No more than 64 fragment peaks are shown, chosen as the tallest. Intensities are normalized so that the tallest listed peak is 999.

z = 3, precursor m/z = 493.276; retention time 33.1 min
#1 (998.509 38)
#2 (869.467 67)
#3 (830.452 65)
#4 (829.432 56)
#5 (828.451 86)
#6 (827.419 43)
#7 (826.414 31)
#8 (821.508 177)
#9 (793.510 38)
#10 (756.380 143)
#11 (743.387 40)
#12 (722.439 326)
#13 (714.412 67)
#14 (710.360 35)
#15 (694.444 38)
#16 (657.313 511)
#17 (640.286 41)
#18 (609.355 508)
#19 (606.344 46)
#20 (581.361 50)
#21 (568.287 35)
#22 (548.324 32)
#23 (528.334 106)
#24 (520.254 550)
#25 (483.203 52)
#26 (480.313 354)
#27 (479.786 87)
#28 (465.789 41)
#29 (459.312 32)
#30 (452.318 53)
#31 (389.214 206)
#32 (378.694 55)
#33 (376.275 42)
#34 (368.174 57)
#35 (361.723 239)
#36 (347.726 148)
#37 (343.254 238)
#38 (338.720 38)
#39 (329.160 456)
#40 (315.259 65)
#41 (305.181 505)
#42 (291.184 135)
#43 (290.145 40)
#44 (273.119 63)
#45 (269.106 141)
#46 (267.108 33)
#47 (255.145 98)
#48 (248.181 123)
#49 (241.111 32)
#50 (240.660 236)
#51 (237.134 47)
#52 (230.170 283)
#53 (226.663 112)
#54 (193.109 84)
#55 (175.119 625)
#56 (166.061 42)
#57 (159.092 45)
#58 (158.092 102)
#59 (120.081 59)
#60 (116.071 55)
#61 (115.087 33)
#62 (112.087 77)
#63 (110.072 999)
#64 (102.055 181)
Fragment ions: 110.07 Imm-H | 175.12 y1 | 520.25 y4 | 657.31 y5 | 609.36 b3 | 305.18 b3^2 | 329.16 y5^2 | 480.31 b2 | 722.44 b4 | 230.17 whole tag | 361.72 b4^2 | 343.25 b1 | 240.66 b2^2 | 389.21 y3 | 102.06 Imm-E | 821.51 b5 | 756.38 y6 | 269.11 internal-HM | 158.09 y1-NH3 | 479.79 b6^2 | 112.09 Imm-R-NH3 | 869.47 y7 | 315.26 a1 | 273.12 y2-NH3 | 368.17 internal-VHM | 378.69 y6^2 | 452.32 a2 | 483.20 internal-HMVD | 581.36 a3 | 237.13 internal-VH | 640.29 y5-NH3 | 290.15 y2 | 998.51 y8 | 694.44 a4 | 793.51 a5 | 568.29 y9^2 | 267.11 internal-HE | 241.11 internal-HM-CO
Suggested sequence: (+229.16)-IHELVHMVDR [75%]

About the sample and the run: Source organism: Eriocheir sinensis. Protease for the digest: trypsin. Spectra from Q Exactive HF, fragmentation method HCD.